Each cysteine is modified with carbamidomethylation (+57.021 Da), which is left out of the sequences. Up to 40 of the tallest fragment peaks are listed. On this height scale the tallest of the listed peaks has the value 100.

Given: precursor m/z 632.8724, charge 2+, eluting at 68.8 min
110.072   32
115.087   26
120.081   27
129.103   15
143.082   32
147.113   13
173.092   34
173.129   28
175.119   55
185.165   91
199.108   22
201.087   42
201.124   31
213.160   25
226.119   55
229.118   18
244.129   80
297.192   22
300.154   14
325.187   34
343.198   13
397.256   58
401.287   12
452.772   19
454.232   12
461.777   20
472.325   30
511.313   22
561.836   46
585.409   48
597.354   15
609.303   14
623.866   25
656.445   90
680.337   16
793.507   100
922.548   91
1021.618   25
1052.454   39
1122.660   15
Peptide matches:
#1 AATVEHALALLR 99%
Mass error: +0.3 ppm | Explained intensity: 78% | Bonds covered: 10 of 11 | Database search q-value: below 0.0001 | From protein: CinA domain protein (Pden_3665, A1B888) | Residues: 124-135 | Precursor neutral mass: 1263.730 Da | Order not shown by the fragments: none
Assignments:
110.072   32 [immonium H]
115.087   26 [a2]
120.081   27 [unassigned]
129.103   15 [unassigned]
143.082   32 [b2]
147.113   13 [unassigned]
173.092   34 [int AT]
173.129   28 [int TV-CO]
175.119   55 [y1]
185.165   91 [unassigned]
199.108   22 [unassigned]
201.087   42 [unassigned]
201.124   31 [int TV]
213.160   25 [unassigned]
226.119   55 [b3-H2O]
229.118   18 [int VE]
244.129   80 [b3]
297.192   22 [unassigned]
300.154   14 [unassigned]
325.187   34 [b4-H2O]
343.198   13 [b4]
397.256   58 [y7²⁺]
401.287   12 [y3]
452.772   19 [y8-H2O²⁺]
454.232   12 [b5-H2O]
461.777   20 [y8²⁺]
472.325   30 [y4]
511.313   22 [y9²⁺]
561.836   46 [y10²⁺]
585.409   48 [y5]
597.354   15 [y11²⁺]
609.303   14 [b6]
623.866   25 [precursor-H2O²⁺]
656.445   90 [y6]
680.337   16 [b7]
793.507   100 [y7]
922.548   91 [y8]
1021.618   25 [y9]
1052.454   39 [unassigned]
1122.660   15 [y10]

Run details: The sample was sourced from Paracoccus denitrificans PD1222. Sample details: strain: PD1222; material: cells; time: mid-exponential phase; extract: SDS lysate, tryptic peptides (SP3). The enzyme used for digestion was trypsin. Mass spectrometer used: Q Exactive.